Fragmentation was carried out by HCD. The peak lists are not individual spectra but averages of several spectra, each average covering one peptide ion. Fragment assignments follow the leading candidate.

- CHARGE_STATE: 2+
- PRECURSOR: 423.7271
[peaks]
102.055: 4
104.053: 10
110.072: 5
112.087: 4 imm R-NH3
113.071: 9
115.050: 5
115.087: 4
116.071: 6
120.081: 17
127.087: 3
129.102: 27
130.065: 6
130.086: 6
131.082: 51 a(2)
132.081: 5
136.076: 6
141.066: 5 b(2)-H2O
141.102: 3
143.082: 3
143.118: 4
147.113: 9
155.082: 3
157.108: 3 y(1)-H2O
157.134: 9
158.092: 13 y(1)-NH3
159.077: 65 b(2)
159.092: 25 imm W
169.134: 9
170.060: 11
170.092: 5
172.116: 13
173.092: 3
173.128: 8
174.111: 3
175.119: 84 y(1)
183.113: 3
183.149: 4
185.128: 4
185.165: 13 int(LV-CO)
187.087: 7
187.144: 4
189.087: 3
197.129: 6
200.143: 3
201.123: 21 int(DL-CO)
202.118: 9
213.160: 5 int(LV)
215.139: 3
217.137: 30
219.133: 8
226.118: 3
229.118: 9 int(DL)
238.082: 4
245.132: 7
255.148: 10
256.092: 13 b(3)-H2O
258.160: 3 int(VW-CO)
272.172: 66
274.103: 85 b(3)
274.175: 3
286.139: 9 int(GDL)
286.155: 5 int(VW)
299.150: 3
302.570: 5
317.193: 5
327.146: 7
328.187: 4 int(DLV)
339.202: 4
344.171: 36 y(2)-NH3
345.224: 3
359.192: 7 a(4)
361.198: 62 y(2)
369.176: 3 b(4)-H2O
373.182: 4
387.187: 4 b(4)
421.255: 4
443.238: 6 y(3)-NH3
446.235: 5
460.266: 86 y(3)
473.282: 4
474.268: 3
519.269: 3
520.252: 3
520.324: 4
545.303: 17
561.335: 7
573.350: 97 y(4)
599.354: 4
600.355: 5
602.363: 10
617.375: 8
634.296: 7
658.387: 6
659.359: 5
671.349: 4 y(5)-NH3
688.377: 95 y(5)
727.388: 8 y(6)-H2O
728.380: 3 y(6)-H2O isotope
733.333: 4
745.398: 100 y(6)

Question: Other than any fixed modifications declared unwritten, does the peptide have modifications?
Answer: No, there is none to report.

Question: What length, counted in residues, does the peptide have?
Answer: Peptide length = 7 residues.

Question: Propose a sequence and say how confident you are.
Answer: TGDLVWR
Assignment confidence: firm, 99%
Other contenders: none found

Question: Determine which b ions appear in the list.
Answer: b2, b3 and b4.

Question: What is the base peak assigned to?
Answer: The signal at m/z 745.398 corresponds to y(6), namely the last 6 residues (GDLVWR), charge 1+.

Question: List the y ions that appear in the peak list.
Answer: y1, y2, y3, y4, y5 and y6.